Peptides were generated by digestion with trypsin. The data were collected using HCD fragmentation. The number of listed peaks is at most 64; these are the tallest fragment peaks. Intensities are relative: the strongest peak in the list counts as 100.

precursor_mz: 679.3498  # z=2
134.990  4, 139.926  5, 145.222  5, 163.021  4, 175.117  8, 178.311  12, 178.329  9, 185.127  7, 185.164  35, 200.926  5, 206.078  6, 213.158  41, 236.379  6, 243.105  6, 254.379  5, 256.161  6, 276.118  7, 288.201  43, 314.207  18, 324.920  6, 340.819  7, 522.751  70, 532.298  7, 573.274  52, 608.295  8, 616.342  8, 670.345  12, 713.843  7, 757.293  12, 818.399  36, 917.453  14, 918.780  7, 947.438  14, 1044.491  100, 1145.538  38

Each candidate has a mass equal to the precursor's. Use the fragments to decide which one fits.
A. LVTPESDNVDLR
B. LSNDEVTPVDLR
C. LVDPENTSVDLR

A, i.e. LVTPESDNVDLR. Per candidate, the matched b and y ions number 11 for A, 2 for B and 5 for C.

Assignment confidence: 0.99
Identified fragments: 1044.491: y9, 522.751: y9^2, 573.274: y10^2, 288.201: y2, 213.158: b2, 1145.538: y10, 818.399: y7, 185.164: a2, 314.207: b3, 947.438: y8, 670.345: prec-H2O^2, 175.117: y1, 616.342: y5